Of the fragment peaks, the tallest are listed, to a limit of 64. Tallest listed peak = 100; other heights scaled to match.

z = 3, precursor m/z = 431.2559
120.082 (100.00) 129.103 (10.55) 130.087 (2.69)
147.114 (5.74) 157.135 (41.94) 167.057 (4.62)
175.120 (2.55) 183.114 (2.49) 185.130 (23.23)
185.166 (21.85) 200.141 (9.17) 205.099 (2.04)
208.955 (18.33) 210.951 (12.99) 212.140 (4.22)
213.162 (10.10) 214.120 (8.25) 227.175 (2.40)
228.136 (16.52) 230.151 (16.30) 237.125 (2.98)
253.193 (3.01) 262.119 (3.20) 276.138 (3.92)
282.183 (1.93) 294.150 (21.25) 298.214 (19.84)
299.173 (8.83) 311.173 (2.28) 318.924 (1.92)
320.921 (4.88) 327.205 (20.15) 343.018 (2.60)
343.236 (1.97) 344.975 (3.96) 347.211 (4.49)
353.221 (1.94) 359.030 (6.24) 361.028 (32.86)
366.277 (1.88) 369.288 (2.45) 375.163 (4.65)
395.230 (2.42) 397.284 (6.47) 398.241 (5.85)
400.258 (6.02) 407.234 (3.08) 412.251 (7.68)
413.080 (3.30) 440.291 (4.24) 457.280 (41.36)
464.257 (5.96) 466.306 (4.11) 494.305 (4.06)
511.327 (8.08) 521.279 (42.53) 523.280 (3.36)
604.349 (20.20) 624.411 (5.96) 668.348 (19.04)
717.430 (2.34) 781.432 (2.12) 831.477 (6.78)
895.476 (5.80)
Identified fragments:
147.114,y1
294.150,y2
407.234,y3
464.257,y4
521.279,y5
668.348,y6
781.432,y7
895.476,y8
185.130,b2
298.214,b3
397.284,b4
511.327,b5
624.411,b6
129.103,y1-H2O
130.087,y1-NH3
230.151,y2-CH4SO
276.138,y2-H2O
343.236,y3-CH4SO
400.258,y4-CH4SO
457.280,y5-CH4SO
604.349,y6-CH4SO
717.430,y7-CH4SO
831.477,y8-CH4SO
494.305,b5-NH3
157.135,a2
369.288,a4
185.166,int. LV-CO
200.141,int. NI-CO
205.099,int. FG
213.162,int. LV
214.120,int. VN
227.175,int. IL
228.136,int. NI
262.119,int. FGG
327.205,int. LVN
440.291,int. ILVN
120.082,Imm-F
Call: AILVNIFGGIM[+15.9949]K (firm, 99%)
Modifications: oxidation on M11
Molecular formula: C60H102N14O15S
Share of listed intensity explained: 77%
Bond coverage: 10 of 11
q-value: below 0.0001
Observed mass: 1290.746 Da
Order not shown by the fragments: A1-I2

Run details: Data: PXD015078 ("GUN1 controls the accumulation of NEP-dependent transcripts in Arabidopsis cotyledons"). The biological material was derived from Arabidopsis thaliana. Sample conditions: strain: Col-0; genotype: wild type; material: seedlings (cotyledons); treatment: lincomycin; time: 6 days after sowing; extract: soluble protein fraction. Protease used: trypsin. MS/MS acquired on Q Exactive.